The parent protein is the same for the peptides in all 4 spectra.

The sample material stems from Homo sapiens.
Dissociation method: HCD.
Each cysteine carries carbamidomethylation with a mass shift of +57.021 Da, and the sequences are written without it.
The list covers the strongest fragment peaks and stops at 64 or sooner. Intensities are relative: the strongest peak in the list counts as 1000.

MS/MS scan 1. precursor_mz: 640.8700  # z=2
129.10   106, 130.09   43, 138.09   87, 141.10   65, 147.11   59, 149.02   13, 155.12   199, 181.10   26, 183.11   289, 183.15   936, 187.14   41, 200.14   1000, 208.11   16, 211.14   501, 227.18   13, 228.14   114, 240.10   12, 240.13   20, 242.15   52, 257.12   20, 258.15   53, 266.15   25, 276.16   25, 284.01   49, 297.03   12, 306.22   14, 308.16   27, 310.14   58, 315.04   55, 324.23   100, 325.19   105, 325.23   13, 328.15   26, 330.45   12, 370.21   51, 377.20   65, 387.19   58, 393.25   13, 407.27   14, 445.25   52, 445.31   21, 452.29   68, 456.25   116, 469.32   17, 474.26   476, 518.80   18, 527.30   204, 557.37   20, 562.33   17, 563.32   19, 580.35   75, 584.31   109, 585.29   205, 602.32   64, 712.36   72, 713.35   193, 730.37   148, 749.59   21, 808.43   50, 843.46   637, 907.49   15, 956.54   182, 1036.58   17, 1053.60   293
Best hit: NLPILQQPTEK
Match probability: 90%
Peak annotations: y1 (147.11), y2 (276.16), y3 (377.20), y4 (474.26), y5 (602.32), y6 (730.37), y7 (843.46), y8 (956.54), y9 (1053.60), y9 2+ (527.30), b2 (228.14), b3 (325.19), y1-H2O (129.10), y1-NH3 (130.09), y2-H2O (258.15), y4-H2O (456.25), y5-H2O (584.31), y5-NH3 (585.29), y6-H2O (712.36), y6-NH3 (713.35), b3-NH3 (308.16), a2 (200.14), int. LP-CO (183.15), int. LP (211.14), int. IL (227.18), int. LQ (242.15), int. QQ (257.12), int. PTE-H2O (310.14), int. LPI (324.23), int. PTE (328.15), int. LQQ (370.21), int. PILQ (452.29), int. PILQQ (580.35)

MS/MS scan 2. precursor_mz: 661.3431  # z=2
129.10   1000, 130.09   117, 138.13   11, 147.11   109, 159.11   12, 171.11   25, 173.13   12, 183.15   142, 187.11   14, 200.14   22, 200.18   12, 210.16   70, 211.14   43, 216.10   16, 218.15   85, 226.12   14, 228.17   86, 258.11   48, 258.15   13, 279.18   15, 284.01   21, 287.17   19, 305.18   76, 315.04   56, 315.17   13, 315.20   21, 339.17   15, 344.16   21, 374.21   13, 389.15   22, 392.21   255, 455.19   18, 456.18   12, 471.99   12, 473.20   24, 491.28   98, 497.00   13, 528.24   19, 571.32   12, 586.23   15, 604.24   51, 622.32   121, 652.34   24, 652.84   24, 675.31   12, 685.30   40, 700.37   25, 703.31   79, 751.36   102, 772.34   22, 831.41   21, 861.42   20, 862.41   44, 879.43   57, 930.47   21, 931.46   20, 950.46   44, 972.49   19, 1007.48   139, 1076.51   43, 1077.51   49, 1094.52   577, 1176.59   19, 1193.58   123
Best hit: KVSGAQEMVSSAK
Match probability: 99%
Peak annotations: y1 (147.11), y2 (218.15), y3 (305.18), y4 (392.21), y5 (491.28), y6 (622.32), y7 (751.36), y8 (879.43), y9 (950.46), y10 (1007.48), y11 (1094.52), y12 (1193.58), b2 (228.17), b3 (315.20), b6 (571.32), b7 (700.37), b8 (831.41), b9 (930.47), y1-H2O (129.10), y1-NH3 (130.09), y2-H2O (200.14), y3-H2O (287.17), y4-H2O (374.21), y8-H2O (861.42), y8-NH3 (862.41), y11-H2O (1076.51), b2-H2O (210.16), b2-NH3 (211.14), a2 (200.18), parent-H2O 2+ (652.34), parent-NH3 2+ (652.84), int. VS-CO (159.11), int. VS (187.11), int. SGA (216.10), int. QE (258.11), int. VSGA (315.17), int. SGAQ (344.16), int. QEM (389.15), y11-H2O 13C (1077.51)

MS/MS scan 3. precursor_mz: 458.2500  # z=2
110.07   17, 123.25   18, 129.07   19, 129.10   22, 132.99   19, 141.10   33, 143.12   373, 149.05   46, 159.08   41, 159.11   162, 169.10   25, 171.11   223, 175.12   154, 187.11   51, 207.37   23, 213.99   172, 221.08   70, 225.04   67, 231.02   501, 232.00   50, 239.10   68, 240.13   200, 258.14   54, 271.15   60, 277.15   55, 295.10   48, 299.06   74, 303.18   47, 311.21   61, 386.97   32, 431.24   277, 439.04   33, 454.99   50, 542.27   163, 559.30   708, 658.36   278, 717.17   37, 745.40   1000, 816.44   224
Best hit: VASVQQQR
Match probability: 90%
Peak annotations: y1 (175.12), y2 (303.18), y3 (431.24), y4 (559.30), y5 (658.36), y6 (745.40), y7 (816.44), b2 (171.11), b3 (258.14), y4-NH3 (542.27), b3-H2O (240.13), a2 (143.12), int. AS (159.08), int. SV-CO (159.11), int. SV-H2O (169.10), int. SV (187.11)

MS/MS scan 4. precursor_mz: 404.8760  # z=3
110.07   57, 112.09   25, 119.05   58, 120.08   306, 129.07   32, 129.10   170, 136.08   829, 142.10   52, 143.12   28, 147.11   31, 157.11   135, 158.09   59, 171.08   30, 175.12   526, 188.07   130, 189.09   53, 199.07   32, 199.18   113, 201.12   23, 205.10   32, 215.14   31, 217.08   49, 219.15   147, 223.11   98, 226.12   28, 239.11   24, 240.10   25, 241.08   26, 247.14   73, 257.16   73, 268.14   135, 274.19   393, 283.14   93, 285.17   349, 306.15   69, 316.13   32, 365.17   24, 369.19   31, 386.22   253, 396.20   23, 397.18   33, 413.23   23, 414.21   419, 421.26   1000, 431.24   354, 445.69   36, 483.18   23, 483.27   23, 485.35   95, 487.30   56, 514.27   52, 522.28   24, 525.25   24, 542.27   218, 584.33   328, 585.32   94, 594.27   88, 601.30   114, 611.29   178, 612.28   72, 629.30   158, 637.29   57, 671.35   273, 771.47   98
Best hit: RQEQSYFVR
Match probability: 99%
Peak annotations: y1 (175.12), y2 (274.19), y3 (421.26), y4 (584.33), y5 (671.35), b2 (285.17), b3 (414.21), b4 (542.27), b5 (629.30), y1-H2O (157.11), y1-NH3 (158.09), y2-NH3 (257.16), b2-NH3 (268.14), b3-H2O (396.20), b3-NH3 (397.18), b5-H2O (611.29), b5-NH3 (612.28), b5-H2O 2+ (306.15), a3 (386.22), a4 (514.27), a5 (601.30), int. FV-CO (219.15), int. FV (247.14), immonium R-NH3 (112.09), immonium F (120.08), immonium Y (136.08)

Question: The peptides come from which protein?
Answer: Perilipin-3 (PLIN3, O60664).

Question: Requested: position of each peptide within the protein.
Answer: NLPILQQPTEK (106-116), KVSGAQEMVSSAK (128-140), VASVQQQR (223-230), RQEQSYFVR (230-238).

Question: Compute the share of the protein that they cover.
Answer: 9% of the sequence (40 out of 434 residues).